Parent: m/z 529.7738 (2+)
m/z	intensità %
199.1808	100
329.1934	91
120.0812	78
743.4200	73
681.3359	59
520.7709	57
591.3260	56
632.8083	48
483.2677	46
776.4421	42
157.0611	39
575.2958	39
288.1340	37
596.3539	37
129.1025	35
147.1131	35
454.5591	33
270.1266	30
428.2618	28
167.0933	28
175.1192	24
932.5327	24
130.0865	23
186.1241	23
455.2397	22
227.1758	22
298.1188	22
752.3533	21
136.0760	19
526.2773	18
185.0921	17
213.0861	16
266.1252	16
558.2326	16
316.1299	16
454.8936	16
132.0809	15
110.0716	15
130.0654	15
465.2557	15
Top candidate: EWFLH[+57.0215]AAK
Conf.: more likely than not
Observed mass: 1057.533 Da
Assignments:
120.08 → immonium F
743.42 → y6+
520.77 → precursor-H2O++
483.27 → y4+
288.13 → a2+
596.35 → y5+
129.10 → y1-H2O+
147.11 → y1+
130.09 → y1-NH3+
455.24 → int. FLH[+57.0215]
298.12 → b2-H2O+
752.35 → b5-H2O+
526.28 → int. FLH[+57.0215]A
316.13 → b2+
110.07 → immonium H
465.26 → y7++

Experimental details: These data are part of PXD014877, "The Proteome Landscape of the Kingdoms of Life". Conditions of this sample: organism: Gallus gallus; fraction: high-pH fraction 7. Digestion of the proteins employed trypsin. Acquisition details: instrument Q Exactive, fragmentation HCD.